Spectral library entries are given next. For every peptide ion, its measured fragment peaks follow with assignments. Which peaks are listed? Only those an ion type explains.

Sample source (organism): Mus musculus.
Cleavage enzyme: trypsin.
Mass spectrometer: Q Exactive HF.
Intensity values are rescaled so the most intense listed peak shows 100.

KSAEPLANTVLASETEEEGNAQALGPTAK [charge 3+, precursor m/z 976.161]
130.086 6 y1-17
147.113 14 y1
201.123 8 y2-17
213.086 7 internal-ET-18
217.081 6 internal-SE
218.150 12 y2
231.097 10 internal-ET
241.081 6 internal-EE-18
259.092 6 internal-EE
270.144 5 b3-17
282.181 5 internal-PLA
327.165 6 internal-GPTA
396.223 6 internal-PLAN
398.203 6 b4-18
398.239 5 y4-18
416.213 18 b4
416.249 33 y4
455.260 8 y5-18
473.271 100 y5
497.271 11 b10-18^2
586.355 33 y6
596.337 6 internal-PLANTV
626.348 8 b6
657.393 32 y7
697.390 13 b7
768.424 10 y8-17
785.452 18 y8
811.433 9 b8
856.487 17 y9
894.462 6 b9-18
912.478 16 b9
970.531 16 y10
1011.547 38 b10
1027.553 48 y11
1124.634 20 b11
1156.595 23 y12
1195.668 26 b12
1282.695 7 b13
1285.636 17 y13
1411.738 7 b14
1412.737 7 b14 M+1
1414.677 11 y14
1515.725 11 y15
Conf.: 99%

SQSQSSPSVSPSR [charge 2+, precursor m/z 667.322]
175.119 11 y1
185.092 9 internal-SP
199.072 14 b2-17
216.098 70 b2
303.130 19 b3
359.203 15 y3
446.236 31 y4
729.389 100 y7
816.420 37 y8
903.452 63 y9
1014.494 8 y10-17
1031.508 20 y10
1118.544 70 y11
Conf.: 99%

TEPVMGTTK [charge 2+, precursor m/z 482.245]
130.086 5 y1-17
141.066 3 internal-GT-18
147.113 9 y1
159.076 5 internal-GT
169.133 45 internal-PV-28
197.128 21 internal-PV
203.102 89 a2
213.087 2 b2-18
230.149 4 y2-18
231.097 29 b2
248.160 10 y2
290.116 2 internal-MGT
328.168 4 internal-PVM
331.197 3 y3-18
349.207 6 y3
358.194 2 y7-18^2
367.199 38 y7^2
385.190 3 internal-PVMG
388.218 5 y4-18
391.164 3 internal-MGTT
406.229 20 y4
486.237 7 internal-PVMGT
519.259 9 y5-18
537.270 71 y5
587.286 3 internal-PVMGTT
618.325 2 y6-18
636.338 32 y6
715.379 11 y7-18
733.390 100 y7
844.423 1 y8-18
Conf.: 99%

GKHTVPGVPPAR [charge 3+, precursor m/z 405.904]
155.081 14 internal-PG
172.108 12 y3^2
173.128 15 internal-TV-28
175.119 43 y1
201.123 8 internal-TV
220.634 34 y4^2
239.113 7 internal-HT
246.156 8 y2
254.149 6 internal-VPG
305.170 4 b3-18
326.181 6 y3-17
330.184 10 b7-18^2
338.181 5 internal-HTV
343.208 42 y3
422.250 6 y4-18
423.232 7 y4-17
424.230 4 b4
440.260 100 y4
505.287 8 b5-18
523.298 8 b5
539.328 3 y5
596.350 5 y6
659.361 7 b7-18
677.372 10 b7
693.400 4 y7
748.445 3 a8
758.429 2 b8-18
776.440 3 b8
Conf.: 99%

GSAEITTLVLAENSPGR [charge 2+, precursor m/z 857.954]
173.092 8 internal-AE-28
175.119 7 y1
183.076 9 internal-AE-18
198.087 23 b3-18
201.087 21 internal-AE
215.139 6 internal-IT
312.166 7 y3-17
314.170 5 internal-AEI
317.144 8 a4
327.130 9 b4-18
329.194 16 y3
345.140 29 b4
416.225 11 y4
428.177 6 internal-ENSP
430.229 9 a5
440.213 7 b5-18
458.224 11 b5
530.267 24 y5
541.262 8 b6-18
642.309 9 b7-18
659.310 31 y6
730.346 63 y7
755.390 8 b8-18
826.407 5 y8-17
843.430 88 y8
854.463 6 b9-18
925.476 5 y9-17
942.498 100 y9
1055.584 45 y10
1138.620 5 y11-18
1156.634 64 y11
1240.654 5 y12-17
1257.678 95 y12
1370.761 18 y13
Conf.: 99%